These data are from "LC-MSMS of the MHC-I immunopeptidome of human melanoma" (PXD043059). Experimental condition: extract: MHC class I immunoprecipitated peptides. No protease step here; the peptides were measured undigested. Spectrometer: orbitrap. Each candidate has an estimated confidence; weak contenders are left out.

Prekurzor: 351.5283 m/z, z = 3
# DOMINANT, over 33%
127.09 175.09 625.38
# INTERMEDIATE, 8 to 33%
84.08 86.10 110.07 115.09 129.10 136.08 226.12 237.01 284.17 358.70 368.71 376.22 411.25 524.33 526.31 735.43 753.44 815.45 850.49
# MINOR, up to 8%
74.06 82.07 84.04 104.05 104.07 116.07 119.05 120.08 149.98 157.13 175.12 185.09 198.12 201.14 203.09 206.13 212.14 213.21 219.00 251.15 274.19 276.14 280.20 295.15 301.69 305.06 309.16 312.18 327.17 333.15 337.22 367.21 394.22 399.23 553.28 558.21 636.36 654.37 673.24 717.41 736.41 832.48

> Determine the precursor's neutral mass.
Taking the proton mass 1.00728 off the m/z and then multiplying by 3 gives 1051.563 Da.

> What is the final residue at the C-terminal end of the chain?
Valine, symbol V.

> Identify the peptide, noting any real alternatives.
AMPQTLHRV (99%)

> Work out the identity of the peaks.
274.19 → y2
411.25 → y3
206.13 → y3^2+
524.33 → y4
625.38 → y5
753.44 → y6
850.49 → y7
284.17 → y7^3+
203.09 → b2
394.22 → y3-17
735.43 → y6-18
736.41 → y6-17
368.71 → y6-17^2+
832.48 → y7-18
175.09 → a2
198.12 → int PQ-28
226.12 → int PQ
251.15 → int LH
309.16 → int PQT-18
327.17 → int PQT
74.06 → Imm-T
84.04 → Imm-Q-17
86.10 → Imm-L/I
104.05 → Imm-M
110.07 → Imm-H